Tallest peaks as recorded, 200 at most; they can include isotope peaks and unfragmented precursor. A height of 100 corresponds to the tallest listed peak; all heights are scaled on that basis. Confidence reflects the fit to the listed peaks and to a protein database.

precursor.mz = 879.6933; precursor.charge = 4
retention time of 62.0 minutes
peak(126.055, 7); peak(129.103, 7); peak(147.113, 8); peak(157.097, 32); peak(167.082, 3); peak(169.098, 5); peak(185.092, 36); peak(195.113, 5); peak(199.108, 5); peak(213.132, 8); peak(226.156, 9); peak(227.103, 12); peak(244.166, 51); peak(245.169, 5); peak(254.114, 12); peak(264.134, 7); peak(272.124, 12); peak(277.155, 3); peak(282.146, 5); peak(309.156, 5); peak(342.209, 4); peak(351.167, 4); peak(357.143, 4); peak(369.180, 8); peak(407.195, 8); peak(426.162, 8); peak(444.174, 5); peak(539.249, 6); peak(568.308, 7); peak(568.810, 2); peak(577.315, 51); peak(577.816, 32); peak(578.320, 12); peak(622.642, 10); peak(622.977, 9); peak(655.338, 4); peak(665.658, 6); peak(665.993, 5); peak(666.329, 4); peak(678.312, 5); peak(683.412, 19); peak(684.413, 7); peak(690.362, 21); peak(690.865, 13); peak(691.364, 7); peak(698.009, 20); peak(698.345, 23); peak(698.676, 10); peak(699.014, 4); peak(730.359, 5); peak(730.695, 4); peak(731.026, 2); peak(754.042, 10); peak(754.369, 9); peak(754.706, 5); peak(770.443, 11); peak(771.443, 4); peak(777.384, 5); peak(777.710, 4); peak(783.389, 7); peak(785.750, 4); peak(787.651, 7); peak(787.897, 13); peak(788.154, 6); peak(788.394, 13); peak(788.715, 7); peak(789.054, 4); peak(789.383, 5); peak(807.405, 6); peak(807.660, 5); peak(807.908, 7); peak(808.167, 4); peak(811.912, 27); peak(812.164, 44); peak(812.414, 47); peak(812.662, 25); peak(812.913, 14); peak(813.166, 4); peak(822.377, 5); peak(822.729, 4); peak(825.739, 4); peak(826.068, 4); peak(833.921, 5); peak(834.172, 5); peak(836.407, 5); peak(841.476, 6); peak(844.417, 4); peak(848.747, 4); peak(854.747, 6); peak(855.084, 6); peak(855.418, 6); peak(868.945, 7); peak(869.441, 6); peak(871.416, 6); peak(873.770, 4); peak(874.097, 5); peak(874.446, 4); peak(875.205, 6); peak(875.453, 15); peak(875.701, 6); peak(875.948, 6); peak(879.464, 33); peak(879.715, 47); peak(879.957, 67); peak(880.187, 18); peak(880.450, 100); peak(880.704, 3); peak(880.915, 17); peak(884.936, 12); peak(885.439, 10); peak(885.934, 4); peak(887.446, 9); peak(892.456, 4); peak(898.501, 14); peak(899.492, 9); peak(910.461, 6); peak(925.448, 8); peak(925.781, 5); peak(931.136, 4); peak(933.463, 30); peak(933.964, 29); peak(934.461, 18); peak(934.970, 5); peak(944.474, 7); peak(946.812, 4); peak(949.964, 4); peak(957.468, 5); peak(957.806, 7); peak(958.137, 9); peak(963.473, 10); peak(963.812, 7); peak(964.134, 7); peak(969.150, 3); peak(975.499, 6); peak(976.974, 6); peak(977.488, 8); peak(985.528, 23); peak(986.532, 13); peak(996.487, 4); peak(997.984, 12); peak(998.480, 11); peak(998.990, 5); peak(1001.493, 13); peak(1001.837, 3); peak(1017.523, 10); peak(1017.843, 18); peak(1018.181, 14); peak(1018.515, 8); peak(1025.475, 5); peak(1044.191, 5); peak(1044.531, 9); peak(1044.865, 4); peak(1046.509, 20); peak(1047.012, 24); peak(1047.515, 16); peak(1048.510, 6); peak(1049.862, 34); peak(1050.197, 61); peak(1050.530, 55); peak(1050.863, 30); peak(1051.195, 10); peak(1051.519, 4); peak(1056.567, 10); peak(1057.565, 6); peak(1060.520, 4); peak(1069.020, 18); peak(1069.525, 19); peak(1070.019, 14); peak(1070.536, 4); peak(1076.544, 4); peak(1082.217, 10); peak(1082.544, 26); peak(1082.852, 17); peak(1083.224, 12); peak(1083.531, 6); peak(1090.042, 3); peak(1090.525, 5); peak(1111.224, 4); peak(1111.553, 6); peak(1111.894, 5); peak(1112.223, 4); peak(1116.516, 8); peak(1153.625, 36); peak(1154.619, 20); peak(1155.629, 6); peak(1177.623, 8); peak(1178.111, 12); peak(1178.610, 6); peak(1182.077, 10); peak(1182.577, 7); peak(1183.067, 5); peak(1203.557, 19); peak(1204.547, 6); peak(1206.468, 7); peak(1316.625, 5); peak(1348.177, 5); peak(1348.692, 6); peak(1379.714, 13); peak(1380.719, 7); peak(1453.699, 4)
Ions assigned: 147.113 [y1], 244.166 [y2], 683.412 [y7], 342.209 [y7^2], 770.443 [y8], 841.476 [y9], 898.501 [y10], 985.528 [y11], 1056.567 [y12], 1153.625 [y13], 577.315 [y13^2], 1379.714 [y15], 690.362 [y15^2], 1177.623 [y23^2], 946.812 [y29^3], 1017.523 [y31^3], 1049.862 [y32^3], 1082.217 [y33^3], 811.912 [y33^4], 1111.224 [y34^3], 185.092 [b2], 272.124 [b3], 369.180 [b4], 678.312 [b7], 822.377 [b9], 1069.020 [b21^2], 1182.077 [b23^2], 844.417 [b25^3], 996.487 [b31^3], 129.103 [y1-H2O], 226.156 [y2-H2O], 568.308 [y13-H2O^2], 167.082 [b2-H2O], 254.114 [b3-H2O], 351.167 [b4-H2O], 1060.520 [b21-NH3^2], 157.097 [a2], 169.098 [internal PA], 195.113 [internal PP], 199.108 [internal TP], 227.103 [internal PE], 264.134 [internal PSP-H2O], 282.146 [internal PSP], 357.143 [internal PDGS], 407.195 [internal PPPD], 539.249 [internal PEPASG], 245.169 [y2+i], 568.810 [y13-H2O^2+i], 577.816 [y13^2+i], 578.320 [y13^2+2i], 684.413 [y7+i], 690.865 [y15^2+i], 691.364 [y15^2+2i], 771.443 [y8+i], 812.164 [y33^4+i], 812.414 [y33^4+2i], 812.662 [y33^4+3i], 986.532 [y11+i], 1050.197 [y32^3+i], 1050.530 [y32^3+2i], 1050.863 [y32^3+3i], 1057.565 [y12+i], 1069.525 [b21^2+i], 1070.019 [b21^2+2i], 1082.544 [y33^3+i], 1111.553 [y34^3+i], 1111.894 [y34^3+2i], 1112.223 [y34^3+3i], 1154.619 [y13+i], 1155.629 [y13+2i], 1182.577 [b23^2+i], 1380.719 [y15+i]
Peptide candidates:
* SPSPPPDGSPAATPEIRVNHEPEPASGASPGATIPK: near certain, 99%
Modified residues: none
Molecular formula: C152H239N43O53
Calculated monoisotopic mass: 3514.7328 Da
Precursor error: +3.2 ppm
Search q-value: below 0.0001

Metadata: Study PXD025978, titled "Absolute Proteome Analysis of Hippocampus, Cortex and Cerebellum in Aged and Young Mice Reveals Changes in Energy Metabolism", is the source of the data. The sample was sourced from Mus musculus. The sample: strain: C57BL/10J; extract: SDS lysate, MED FASP LysC and trypsin digest. Digestion enzyme: trypsin. Acquired on Q Exactive HF with HCD.